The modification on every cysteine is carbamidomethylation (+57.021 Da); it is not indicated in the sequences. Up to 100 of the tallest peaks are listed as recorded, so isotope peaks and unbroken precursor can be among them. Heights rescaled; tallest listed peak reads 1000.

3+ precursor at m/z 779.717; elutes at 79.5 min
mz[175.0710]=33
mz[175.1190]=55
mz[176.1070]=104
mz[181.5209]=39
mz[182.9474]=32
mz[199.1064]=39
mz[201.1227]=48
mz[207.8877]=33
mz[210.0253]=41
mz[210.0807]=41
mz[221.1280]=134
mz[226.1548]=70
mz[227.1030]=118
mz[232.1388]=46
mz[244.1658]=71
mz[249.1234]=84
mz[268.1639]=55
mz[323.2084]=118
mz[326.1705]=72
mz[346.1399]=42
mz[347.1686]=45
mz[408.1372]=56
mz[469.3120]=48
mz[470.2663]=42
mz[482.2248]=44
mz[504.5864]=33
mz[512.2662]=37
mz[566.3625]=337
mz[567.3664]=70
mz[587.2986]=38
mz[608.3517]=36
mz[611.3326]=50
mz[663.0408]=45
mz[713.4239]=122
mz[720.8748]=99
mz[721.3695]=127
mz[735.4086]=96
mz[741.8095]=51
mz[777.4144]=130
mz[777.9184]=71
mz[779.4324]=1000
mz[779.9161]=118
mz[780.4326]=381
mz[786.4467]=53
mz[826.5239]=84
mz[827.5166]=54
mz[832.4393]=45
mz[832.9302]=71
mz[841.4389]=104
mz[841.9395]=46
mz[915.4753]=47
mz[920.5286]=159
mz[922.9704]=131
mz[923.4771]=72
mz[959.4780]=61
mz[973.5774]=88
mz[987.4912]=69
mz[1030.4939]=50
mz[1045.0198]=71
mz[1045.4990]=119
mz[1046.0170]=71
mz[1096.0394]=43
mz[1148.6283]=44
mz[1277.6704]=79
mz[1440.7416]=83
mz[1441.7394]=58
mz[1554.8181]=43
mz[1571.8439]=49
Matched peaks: 175.12 y1 +R | 735.41 y7 | 920.53 y9 +GK | 1148.63 y11 +DI | 1277.67 y12 +E | 1440.74 y13 +Y | 720.87 y13++ | 777.41 y14++ +L | 841.44 y15++ +Q | 922.97 y16++ +Y | 987.49 y17++ +E | 1045.02 y18++ +D | 249.12 b2 +FT | 832.44 y15-H2O++ | 832.93 y15-NH3++ | 346.14 b3-H2O | 221.13 a2 | 408.14 internal DEY | 777.92 y14++ isotope | 841.94 y15++ isotope | 923.48 y16++ isotope | 1441.74 y13 isotope
Best candidate: FTDEYQLYEDIGKGAFSVVR (0.99)
PTMs: none | Calculated mass: 2336.1325 Da | Backbone bonds with an ion: 11 of 19 | Protein: Calcium/calmodulin-dependent protein kinase type II subunit beta (Camk2b, P28652) | Order not shown by the fragments: F1-T2, D10-I11, G12-K13, G14-V19

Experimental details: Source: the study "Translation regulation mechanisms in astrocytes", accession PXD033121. Sample source (organism): Mus musculus. The digest was prepared with trypsin. Fragment spectra were generated by HCD and measured on Q Exactive HF.